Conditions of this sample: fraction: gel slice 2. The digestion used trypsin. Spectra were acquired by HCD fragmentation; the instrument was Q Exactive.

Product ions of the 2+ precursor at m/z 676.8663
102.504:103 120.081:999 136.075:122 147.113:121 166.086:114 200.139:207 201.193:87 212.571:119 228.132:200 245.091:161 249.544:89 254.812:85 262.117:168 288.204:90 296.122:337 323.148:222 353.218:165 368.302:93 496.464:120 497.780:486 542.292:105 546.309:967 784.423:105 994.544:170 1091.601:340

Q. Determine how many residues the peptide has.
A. Residue count: 11.

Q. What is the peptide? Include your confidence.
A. FNPPLIEFTFK (0.98)

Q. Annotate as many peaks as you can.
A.
| m/z | ion |
|---|---|
| 120.081 | imm. F |
| 147.113 | y1 |
| 245.091 | b2-NH3 |
| 262.117 | b2 |
| 497.780 | y8++ |
| 542.292 | y4 |
| 546.309 | y9++ |
| 784.423 | y6 |
| 994.544 | y8 |
| 1091.601 | y9 |

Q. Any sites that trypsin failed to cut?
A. Zero.

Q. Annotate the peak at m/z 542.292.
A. What appears at m/z 542.292 is y4, namely the last 4 residues (FTFK), charge 1+.

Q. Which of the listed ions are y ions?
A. y1, y4, y6, y8 and y9.

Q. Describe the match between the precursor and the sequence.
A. The calculated m/z equals 676.8661; accordingly, the error equals +0.3 ppm.